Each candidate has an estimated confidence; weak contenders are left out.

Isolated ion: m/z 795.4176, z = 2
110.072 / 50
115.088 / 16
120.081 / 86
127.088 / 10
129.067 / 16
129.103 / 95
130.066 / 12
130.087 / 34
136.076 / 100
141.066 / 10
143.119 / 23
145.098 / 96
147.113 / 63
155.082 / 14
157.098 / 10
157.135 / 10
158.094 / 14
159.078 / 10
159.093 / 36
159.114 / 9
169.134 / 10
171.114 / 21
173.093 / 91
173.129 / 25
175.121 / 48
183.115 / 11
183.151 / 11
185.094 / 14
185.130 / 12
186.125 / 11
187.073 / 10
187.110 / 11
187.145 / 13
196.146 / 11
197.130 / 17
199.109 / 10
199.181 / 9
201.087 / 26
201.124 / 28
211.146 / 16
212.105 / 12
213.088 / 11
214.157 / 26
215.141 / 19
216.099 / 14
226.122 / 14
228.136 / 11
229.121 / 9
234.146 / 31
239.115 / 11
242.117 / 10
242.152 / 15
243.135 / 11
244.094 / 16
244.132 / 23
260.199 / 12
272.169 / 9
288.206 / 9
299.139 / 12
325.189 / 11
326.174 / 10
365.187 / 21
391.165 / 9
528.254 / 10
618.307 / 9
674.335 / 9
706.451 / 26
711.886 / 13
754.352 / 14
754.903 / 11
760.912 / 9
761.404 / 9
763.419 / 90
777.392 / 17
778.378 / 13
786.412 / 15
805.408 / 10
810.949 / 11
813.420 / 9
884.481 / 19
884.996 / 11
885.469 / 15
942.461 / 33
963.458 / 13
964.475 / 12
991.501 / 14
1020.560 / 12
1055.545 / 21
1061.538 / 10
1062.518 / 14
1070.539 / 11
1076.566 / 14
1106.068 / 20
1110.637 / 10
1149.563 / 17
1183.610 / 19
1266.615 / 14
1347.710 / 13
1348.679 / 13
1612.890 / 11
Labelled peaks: [(147.113, "y1+ +K"), (260.199, "y2+ +L"), (171.114, "b2+ +GL"), (813.420, "b7+"), (942.461, "b8+ +E"), (1055.545, "b9+ +I"), (1183.610, "b10+ +Q"), (129.103, "y1-H2O+"), (130.087, "y1-NH3+"), (143.119, "a2+"), (763.419, "p-CH4SO++"), (786.412, "p-H2O++")]
First choice: GLRDLEEEIQM(+15.99)LK
ID confidence: probable, 90%
Monoisotopic mass: 1588.8131 Da | Intensity explained: 21% | Cleavages seen: 7 of 12 | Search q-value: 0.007 | Taxon: Homo sapiens | Precursor neutral mass: 1588.821 Da | Stretches of unproven order: G1-L2, R3-E7

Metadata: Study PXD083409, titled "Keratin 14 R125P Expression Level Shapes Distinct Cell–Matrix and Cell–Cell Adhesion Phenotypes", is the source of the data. The sample was obtained from Homo sapiens. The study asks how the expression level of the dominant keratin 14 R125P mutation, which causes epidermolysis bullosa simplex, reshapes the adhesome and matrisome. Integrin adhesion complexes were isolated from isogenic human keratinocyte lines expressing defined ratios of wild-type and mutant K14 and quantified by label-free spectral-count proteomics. Experimental condition: material: integrin adhesion complexes from keratinocytes; time: 72 h culture; extract: DTBP-crosslinked integrin adhesion complex isolation, in-gel trypsin digestion. The protein sample was treated with trypsin for digestion. Instrument used: Q Exactive HF.